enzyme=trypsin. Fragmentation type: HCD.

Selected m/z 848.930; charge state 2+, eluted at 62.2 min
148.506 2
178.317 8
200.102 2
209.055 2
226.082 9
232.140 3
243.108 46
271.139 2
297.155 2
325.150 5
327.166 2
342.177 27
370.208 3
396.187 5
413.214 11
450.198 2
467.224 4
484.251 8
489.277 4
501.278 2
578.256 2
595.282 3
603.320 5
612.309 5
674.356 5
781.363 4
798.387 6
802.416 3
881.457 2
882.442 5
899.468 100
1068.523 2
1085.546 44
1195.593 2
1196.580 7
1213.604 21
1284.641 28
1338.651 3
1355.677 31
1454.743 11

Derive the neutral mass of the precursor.
The value is 1695.845 Da, the product of (m/z − 1.00728) and 2.

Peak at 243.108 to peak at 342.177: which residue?
Gap 99.069: valine (V), residue mass 99.068.

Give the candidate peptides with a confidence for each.
NQVAAQWPQANGSLGR
Probability correct: 0.99

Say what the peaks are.
232.140 y2 | 489.277 y5 | 603.320 y6 | 674.356 y7 | 802.416 y8 | 899.468 y9 | 1085.546 y10 | 1213.604 y11 | 1284.641 y12 | 1355.677 y13 | 1454.743 y14 | 243.108 b2 | 342.177 b3 | 413.214 b4 | 484.251 b5 | 612.309 b6 | 798.387 b7 | 881.457 y9-H2O | 882.442 y9-NH3 | 1068.523 y10-NH3 | 1195.593 y11-H2O | 1196.580 y11-NH3 | 1338.651 y13-NH3 | 226.082 b2-NH3 | 325.150 b3-NH3 | 396.187 b4-NH3 | 467.224 b5-NH3 | 595.282 b6-NH3 | 781.363 b7-NH3 | 200.102 int(AQ) | 271.139 int(AAQ) | 297.155 int(PQA) | 370.208 int(QVAA)

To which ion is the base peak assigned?
m/z 899.468 is identified as y9, representing the last 9 residues (PQANGSLGR), charge 1+.

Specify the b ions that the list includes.
b2, b3, b4, b5, b6 and b7.

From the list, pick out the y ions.
y2, y5, y6, y7, y8, y9, y10, y11, y12, y13 and y14.

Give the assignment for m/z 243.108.
The ion b2 accounts for m/z 243.108: the first 2 residues (NQ), charge 1+.